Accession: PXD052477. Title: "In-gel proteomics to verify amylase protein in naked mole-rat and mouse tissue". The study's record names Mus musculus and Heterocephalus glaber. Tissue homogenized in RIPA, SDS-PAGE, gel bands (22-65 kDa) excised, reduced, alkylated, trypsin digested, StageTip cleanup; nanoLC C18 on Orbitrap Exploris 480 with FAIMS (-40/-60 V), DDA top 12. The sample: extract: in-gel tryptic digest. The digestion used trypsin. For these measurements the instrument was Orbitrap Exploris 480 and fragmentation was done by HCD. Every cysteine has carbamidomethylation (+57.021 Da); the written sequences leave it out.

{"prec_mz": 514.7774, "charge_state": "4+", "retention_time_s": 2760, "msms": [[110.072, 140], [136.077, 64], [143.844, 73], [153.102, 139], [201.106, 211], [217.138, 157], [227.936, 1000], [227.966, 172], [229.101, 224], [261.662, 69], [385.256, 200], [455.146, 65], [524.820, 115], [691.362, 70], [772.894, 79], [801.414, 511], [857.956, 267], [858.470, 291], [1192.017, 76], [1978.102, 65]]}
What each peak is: 110.07 Imm-H; 136.08 Imm-Y; 201.11 a2; 229.10 b2; 261.66 y4++; 385.26 y3; 524.82 y9++; 691.36 y11++; 772.89 y12++; 801.41 y13++; 857.96 y14++
Best hit: PMILGYW(diox)DLRGISHPIR
Confidence in the match: 0.85
Lower-ranked matches: something unlisted (0.15)
Elemental formula: C94H146N26O24S
Monoisotopic mass: 2055.0724 Da
Precursor mass error: +3.9 ppm
Matched intensity: 49%
Bonds covered: 8 of 16
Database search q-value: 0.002
Protein match: Glutathione S-transferase (LOC101705794, A0AAX6PK27)
Taxon: Heterocephalus glaber
Neutral mass: 2055.080 Da